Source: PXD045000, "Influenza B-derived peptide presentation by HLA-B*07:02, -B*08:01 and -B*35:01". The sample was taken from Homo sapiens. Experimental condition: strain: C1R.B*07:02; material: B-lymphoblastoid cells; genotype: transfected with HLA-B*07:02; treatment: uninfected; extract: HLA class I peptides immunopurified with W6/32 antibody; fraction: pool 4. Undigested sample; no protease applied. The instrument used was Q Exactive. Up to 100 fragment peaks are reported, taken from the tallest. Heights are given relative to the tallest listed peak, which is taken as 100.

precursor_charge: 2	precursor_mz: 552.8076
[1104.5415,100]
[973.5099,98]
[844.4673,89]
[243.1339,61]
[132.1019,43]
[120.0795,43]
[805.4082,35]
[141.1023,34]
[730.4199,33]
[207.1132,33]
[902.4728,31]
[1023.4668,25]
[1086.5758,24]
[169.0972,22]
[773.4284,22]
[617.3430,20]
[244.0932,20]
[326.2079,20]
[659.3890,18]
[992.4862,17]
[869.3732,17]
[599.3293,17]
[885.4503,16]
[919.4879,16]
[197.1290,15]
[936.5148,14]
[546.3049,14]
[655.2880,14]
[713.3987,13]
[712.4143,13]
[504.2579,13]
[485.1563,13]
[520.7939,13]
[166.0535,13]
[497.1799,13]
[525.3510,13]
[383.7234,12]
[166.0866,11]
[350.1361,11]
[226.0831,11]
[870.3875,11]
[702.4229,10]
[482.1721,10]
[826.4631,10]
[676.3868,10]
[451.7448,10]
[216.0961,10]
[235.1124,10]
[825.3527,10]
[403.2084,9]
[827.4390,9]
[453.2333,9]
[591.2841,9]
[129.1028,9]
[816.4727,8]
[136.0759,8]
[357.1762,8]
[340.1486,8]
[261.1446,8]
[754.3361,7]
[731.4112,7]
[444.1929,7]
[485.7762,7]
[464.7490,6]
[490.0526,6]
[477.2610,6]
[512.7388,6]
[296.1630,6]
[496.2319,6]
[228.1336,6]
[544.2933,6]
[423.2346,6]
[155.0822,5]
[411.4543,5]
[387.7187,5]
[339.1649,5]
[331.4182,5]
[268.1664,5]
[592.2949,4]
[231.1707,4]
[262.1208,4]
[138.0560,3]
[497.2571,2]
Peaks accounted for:
* 132.1019 = y_1 +L
* 261.1446 = y_2 +E
* 936.5148 = y_8
* 169.0972 = b_2 +AP
* 403.2084 = b_4 +PH
* 504.2579 = b_5 +T
* 617.3430 = b_6 +I
* 730.4199 = b_7 +L
* 844.4673 = b_8 +N
* 973.5099 = b_9 +E
* 243.1339 = y_2-H2O
* 357.1762 = y_3-H2O
* 919.4879 = y_8-NH3
* 599.3293 = b_6-H2O
* 712.4143 = b_7-H2O
* 826.4631 = b_8-H2O
* 827.4390 = b_8-NH3
* 141.1023 = a_2
* 816.4727 = a_8
* 544.2933 = p-NH3^2
* 546.3049 = int(PPHTI)
* 659.3890 = int(PPHTIL)
Peptide: APPHTILNEL
Confidence: very strong, 99%
Next best: none
Cleavages seen: 7 of 9; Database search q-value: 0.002; Precursor neutral mass: 1103.601 Da; Stretches of unproven order: A1-P2, P3-H4